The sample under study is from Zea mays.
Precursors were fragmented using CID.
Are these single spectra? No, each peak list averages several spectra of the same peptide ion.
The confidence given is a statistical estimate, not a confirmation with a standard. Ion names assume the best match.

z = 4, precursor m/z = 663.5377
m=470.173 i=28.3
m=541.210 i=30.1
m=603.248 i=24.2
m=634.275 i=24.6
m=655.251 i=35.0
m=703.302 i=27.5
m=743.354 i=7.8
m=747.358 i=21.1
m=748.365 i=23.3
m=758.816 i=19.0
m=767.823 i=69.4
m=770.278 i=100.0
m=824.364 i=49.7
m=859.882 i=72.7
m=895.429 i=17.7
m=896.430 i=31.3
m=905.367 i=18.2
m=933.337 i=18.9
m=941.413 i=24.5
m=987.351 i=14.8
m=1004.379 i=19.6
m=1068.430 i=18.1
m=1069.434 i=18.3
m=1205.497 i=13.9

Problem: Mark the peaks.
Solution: 905.367 = y7; 1068.430 = y8; 603.248 = y9²⁺; 703.302 = y11²⁺; 767.823 = y12²⁺; 824.364 = y13²⁺; 859.882 = y14²⁺; 941.413 = y15²⁺; 470.173 = b4; 541.210 = b5; 655.251 = b6; 770.278 = b7; 933.337 = b8; 1004.379 = b9; 758.816 = y12-H2O²⁺; 987.351 = b9-NH3; 1069.434 = y8 M+1

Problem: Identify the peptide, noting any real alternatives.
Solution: HATC[Carbamidomethyl]ANDYAIESIHYSC[Carbamidomethyl]NYAYK (prob. 0.99)